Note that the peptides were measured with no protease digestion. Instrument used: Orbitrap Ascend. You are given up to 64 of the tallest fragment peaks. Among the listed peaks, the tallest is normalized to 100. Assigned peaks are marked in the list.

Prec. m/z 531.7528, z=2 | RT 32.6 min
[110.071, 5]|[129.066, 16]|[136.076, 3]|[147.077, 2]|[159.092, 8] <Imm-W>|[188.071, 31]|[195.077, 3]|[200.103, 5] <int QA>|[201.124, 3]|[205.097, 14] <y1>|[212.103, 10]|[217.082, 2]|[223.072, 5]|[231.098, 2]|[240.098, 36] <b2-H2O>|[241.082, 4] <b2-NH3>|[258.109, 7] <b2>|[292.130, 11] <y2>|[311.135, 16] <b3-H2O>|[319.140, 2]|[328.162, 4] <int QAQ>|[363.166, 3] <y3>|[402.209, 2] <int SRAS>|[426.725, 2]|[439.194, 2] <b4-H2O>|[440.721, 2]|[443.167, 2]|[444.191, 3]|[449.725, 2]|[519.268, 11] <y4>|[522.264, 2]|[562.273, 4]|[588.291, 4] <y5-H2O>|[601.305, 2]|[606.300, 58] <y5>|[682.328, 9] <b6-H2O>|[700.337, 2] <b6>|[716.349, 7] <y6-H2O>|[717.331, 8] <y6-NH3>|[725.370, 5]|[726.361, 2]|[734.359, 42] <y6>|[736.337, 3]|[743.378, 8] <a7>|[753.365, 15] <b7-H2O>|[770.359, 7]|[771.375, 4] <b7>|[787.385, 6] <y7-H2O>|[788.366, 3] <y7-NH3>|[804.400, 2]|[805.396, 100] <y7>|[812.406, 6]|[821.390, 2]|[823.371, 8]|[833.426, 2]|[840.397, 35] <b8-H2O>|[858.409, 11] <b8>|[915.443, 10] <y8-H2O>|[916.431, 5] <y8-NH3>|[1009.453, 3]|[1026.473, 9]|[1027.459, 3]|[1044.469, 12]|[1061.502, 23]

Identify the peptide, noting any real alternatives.
EQAQSRASW
Chance of being right: 99%
Other contenders: none

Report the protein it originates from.
Rap guanine nucleotide exchange factor 2 (RAPGEF2, Q9Y4G8), residues 1318 to 1326.

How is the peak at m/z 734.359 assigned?
m/z 734.359 represents y6, namely the last 6 residues (QSRASW), charge 1+.

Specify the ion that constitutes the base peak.
That peak, m/z 805.396, is y7: the last 7 residues (AQSRASW), charge 1+.